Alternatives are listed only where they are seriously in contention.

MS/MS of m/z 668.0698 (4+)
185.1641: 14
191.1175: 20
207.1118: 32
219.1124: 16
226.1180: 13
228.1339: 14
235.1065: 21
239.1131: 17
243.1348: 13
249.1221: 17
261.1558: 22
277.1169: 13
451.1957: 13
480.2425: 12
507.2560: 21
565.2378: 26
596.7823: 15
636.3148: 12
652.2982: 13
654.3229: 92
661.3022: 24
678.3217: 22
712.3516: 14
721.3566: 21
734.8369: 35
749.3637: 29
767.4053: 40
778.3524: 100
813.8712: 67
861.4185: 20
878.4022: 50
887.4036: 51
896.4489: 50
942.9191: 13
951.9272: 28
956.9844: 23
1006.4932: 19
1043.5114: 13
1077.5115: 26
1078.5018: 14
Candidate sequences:
- SKGYAFIEFASFEDAKEALNSCNK (very high, 99%)
Elemental formula: C119H177N29O39S
Precursor mass error: +0.8 ppm
Intensity explained: 86%
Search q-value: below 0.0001
Neutral mass: 2668.250 Da
Order taken from the database: K2-A5, D14-A15, S21-C22, N23-K24
Peak identities: internal-AF-CO at 191.1175, internal-YA-CO at 207.1118, internal-AF at 219.1124, internal-LN at 228.1339, internal-YA at 235.1065, internal-IE at 243.1348, internal-EF-CO at 249.1221, y2 at 261.1558, internal-EF at 277.1169, y4 at 451.1957, b5 at 507.2560, y5 at 565.2378, y11²⁺ at 596.7823, b6-H2O at 636.3148, y12-H2O²⁺ at 652.2982, b6 at 654.3229, y12²⁺ at 661.3022, y6 at 678.3217, y13²⁺ at 734.8369, y7 at 749.3637, b7 at 767.4053, y14²⁺ at 778.3524, y15²⁺ at 813.8712, y23³⁺ at 861.4185, y8 at 878.4022, y16²⁺ at 887.4036, b8 at 896.4489, y17-H2O²⁺ at 942.9191, y17²⁺ at 951.9272, y9 at 1006.4932, b9 at 1043.5114

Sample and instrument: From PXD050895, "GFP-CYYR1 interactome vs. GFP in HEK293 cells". Species: Homo sapiens. Experimental condition: strain: HEK293; material: cell lysate; extract: GFP-Trap affinity pull-down. Proteolytic enzyme: trypsin. Mass spectrometer: Q Exactive HF-X. Fragmentation method: HCD.